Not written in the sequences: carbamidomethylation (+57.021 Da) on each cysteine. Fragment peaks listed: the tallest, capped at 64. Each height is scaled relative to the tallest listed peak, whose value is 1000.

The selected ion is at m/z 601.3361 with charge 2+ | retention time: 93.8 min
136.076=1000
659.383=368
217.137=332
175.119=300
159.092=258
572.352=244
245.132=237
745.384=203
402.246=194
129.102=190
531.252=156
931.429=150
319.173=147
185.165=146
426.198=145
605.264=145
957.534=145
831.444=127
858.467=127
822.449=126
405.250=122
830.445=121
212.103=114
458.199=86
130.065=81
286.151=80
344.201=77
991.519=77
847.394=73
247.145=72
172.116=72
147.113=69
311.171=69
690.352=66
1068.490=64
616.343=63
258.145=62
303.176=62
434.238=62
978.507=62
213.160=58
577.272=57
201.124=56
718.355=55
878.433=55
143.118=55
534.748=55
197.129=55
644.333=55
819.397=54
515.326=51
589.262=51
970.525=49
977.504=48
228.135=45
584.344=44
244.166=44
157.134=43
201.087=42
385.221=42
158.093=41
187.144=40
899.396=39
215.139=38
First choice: MIVITLPDGSR
Posterior probability: 0.99
Also possible: none found
Elemental formula: C52H92N14O16S
Mass error: +3.3 ppm
Explained intensity: 24%
Backbone bonds with an ion: 7 of 10
Order taken from the database: M1-I2, P7-D8, G9-S10
Fragment matches:
136.076=1000 ?
659.383=368 ?
217.137=332 a2
175.119=300 y1
159.092=258 ?
572.352=244 ?
245.132=237 b2
745.384=203 y7
402.246=194 ?
129.102=190 ?
531.252=156 y5
931.429=150 ?
319.173=147 y3
185.165=146 ?
426.198=145 ?
605.264=145 ?
957.534=145 y9
831.444=127 ?
858.467=127 y8
822.449=126 ?
405.250=122 ?
830.445=121 ?
212.103=114 ?
458.199=86 ?
130.065=81 ?
286.151=80 ?
344.201=77 b3
991.519=77 ?
847.394=73 ?
247.145=72 ?
172.116=72 ?
147.113=69 ?
311.171=69 ?
690.352=66 ?
1068.490=64 ?
616.343=63 ?
258.145=62 ?
303.176=62 ?
434.238=62 ?
978.507=62 ?
213.160=58 ?
577.272=57 ?
201.124=56 ?
718.355=55 ?
878.433=55 ?
143.118=55 ?
534.748=55 ?
197.129=55 ?
644.333=55 y6
819.397=54 ?
515.326=51 ?
589.262=51 ?
970.525=49 ?
977.504=48 ?
228.135=45 ?
584.344=44 ?
244.166=44 ?
157.134=43 ?
201.087=42 ?
385.221=42 ?
158.093=41 y1-NH3
187.144=40 ?
899.396=39 ?
215.139=38 ?

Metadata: Species of origin: Cupriavidus metallidurans CH34. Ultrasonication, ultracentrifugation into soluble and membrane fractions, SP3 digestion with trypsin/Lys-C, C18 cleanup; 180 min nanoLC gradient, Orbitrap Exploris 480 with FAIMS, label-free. Sample details: medium: Tris-buffered mineral salt medium with sodium gluconate. Cleaved with trypsin. Fragmentation by HCD; spectra measured on Orbitrap Exploris 480.